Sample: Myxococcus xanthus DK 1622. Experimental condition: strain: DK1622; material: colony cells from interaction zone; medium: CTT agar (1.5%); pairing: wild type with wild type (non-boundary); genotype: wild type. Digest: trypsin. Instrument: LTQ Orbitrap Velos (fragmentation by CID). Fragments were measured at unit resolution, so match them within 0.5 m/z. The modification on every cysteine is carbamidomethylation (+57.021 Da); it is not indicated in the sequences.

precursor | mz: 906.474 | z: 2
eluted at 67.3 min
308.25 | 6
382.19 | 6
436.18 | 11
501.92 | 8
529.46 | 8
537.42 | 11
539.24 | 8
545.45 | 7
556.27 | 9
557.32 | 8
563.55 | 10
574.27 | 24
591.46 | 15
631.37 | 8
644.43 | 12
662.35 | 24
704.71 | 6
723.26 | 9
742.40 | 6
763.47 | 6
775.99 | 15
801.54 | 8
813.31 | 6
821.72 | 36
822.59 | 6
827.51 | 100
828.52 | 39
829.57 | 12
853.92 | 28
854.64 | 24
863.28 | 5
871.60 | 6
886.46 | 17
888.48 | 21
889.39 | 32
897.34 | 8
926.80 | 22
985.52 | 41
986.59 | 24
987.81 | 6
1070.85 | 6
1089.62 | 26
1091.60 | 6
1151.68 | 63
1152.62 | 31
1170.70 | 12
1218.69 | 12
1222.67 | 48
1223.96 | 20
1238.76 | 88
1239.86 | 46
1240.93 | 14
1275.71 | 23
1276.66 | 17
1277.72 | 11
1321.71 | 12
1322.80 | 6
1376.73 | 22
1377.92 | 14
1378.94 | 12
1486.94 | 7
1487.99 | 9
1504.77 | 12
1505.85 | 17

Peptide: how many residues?
The peptide is 16 residues long.

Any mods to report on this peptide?
No reportable modification.

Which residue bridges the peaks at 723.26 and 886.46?
Gap of 163.20 observed, consistent with residue mass 163.06 for tyrosine (Y).

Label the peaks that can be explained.
631.37	y5
827.51	y7
1089.62	y9
545.45	y9^2
1218.69	y10
1275.71	y11
1376.73	y12
1504.77	y13
821.72	y14^2
308.25	b3
436.18	b4
537.42	b5
723.26	b7
886.46	b8
985.52	b9
591.46	b11^2
828.52	y7 M+1
986.59	b9 M+1
1276.66	y11 M+1
1377.92	y12 M+1

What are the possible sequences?
VAHQTGEYVPVEDLVR
Confidence: very high

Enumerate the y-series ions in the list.
y5, y7, y9, y10, y11, y12, y13 and y14.

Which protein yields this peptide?
Acetylornithine deacetylase (argE, O68873), residues 349 to 364 (other genes whose proteins hold it: 1).

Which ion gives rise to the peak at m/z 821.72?
The peak at m/z 821.72 is assigned to y14^2, which represents the last 14 residues (HQTGEYVPVEDLVR), charge 2+.

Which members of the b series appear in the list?
b3, b4, b5, b7, b8, b9 and b11.